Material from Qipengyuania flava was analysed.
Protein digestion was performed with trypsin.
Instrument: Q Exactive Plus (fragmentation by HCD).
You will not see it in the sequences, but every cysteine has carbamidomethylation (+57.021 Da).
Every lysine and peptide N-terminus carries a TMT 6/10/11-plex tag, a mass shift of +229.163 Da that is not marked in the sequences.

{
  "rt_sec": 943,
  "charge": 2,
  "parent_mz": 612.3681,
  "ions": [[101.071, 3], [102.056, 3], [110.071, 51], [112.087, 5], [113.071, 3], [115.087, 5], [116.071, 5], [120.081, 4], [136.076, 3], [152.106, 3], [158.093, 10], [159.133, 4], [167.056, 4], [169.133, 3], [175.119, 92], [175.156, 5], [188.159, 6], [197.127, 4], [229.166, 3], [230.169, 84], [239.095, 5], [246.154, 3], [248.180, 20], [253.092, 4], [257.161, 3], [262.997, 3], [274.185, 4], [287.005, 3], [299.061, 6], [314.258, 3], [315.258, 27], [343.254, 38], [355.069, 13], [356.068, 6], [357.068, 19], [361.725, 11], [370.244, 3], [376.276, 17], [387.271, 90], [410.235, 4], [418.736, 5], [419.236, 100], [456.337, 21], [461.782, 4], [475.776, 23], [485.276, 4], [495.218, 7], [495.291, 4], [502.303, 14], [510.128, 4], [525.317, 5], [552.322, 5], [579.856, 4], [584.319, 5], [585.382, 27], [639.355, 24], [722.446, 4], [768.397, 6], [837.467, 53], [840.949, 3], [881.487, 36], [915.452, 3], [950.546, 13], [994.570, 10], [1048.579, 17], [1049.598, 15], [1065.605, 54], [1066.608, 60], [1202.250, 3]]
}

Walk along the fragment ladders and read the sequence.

The precursor's neutral mass is 1222.722 Da, given m/z 612.3681 and charge 2+.

y ions read from the C-terminal end; the starting point is water plus a proton (19.018):
y1 175.119: +156.101 = R
y2 274.185: +99.066 = V
y3 387.271: +113.086 = L/I
y4 502.303: +115.032 = D
y5 639.355: +137.052 = H
y6 768.397: +129.042 = E
y7 881.487: +113.090 = L/I
Step from the final y ion to the whole peptide (MH+): 342.24 = L/I with the terminal +229.16

Take a proton (1.007) as the start and read the b series from the N-terminus:
b1 343.254: +342.247 = L/I with the terminal +229.16
b2 456.337: +113.083 = L/I
b3 585.382: +129.045 = E
b4 722.446: +137.064 = H
b5 837.467: +115.021 = D
b6 950.546: +113.079 = L/I
From: last b ion; to: whole peptide (MH+ - H2O); difference: 255.17 = a gap (could be R + V, in either order)

Matched peptide: IIEHDLVR. Calculated mass: 1222.724 Da. These steps cannot tell L from I.

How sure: secure, 99%
Fragment assignments: 102.056 E immonium | 110.071 H immonium | 112.087 R-17 immonium | 158.093 y(1)-17 | 175.119 y(1) | 230.169 intact tag | 253.092 HD internal | 257.161 y(2)-17 | 274.185 y(2) | 315.258 a(1) | 343.254 b(1) | 361.725 b(4)^2+ | 370.244 y(3)-17 | 387.271 y(3) | 410.235 b(5)-18^2+ | 419.236 b(5)^2+ | 456.337 b(2) | 475.776 b(6)^2+ | 485.276 y(4)-17 | 495.218 IEHD internal | 502.303 y(4) | 525.317 b(7)^2+ | 585.382 b(3) | 639.355 y(5) | 722.446 b(4) | 768.397 y(6) | 837.467 b(5) | 881.487 y(7) | 950.546 b(6)